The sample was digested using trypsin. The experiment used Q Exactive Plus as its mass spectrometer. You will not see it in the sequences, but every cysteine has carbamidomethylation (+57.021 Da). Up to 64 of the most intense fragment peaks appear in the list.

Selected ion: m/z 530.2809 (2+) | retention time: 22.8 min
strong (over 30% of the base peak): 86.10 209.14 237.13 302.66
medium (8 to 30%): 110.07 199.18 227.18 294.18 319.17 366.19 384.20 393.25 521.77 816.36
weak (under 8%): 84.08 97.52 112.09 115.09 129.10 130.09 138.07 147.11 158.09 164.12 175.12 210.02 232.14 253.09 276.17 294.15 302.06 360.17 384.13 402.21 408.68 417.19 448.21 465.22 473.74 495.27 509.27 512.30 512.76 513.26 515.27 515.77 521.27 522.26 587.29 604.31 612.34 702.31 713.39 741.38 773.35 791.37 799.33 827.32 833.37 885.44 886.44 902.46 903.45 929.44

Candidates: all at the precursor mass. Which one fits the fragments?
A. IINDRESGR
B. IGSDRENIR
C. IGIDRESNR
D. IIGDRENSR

Candidate A: IINDRESGR.

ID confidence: very strong, 99%
Annotated peaks: 86.10: Imm-L/I, 112.09: Imm-R-NH3, 158.09: y1-NH3, 175.12: y1, 199.18: a2, 227.18: b2, 232.14: y2, 294.15: y5-NH3^2, 302.66: y5^2, 319.17: y3, 360.17: y6^2, 408.68: y7-NH3^2, 417.19: y7^2, 448.21: y4, 465.22: y8-NH3^2, 473.74: y8^2, 521.27: precursor-H2O^2, 521.77: precursor-NH3^2, 587.29: y5-NH3, 604.31: y5, 612.34: b5, 702.31: y6-NH3, 713.39: a6, 741.38: b6, 816.36: y7-NH3, 833.37: y7, 885.44: b8, 886.44: b8+i, 929.44: y8-NH3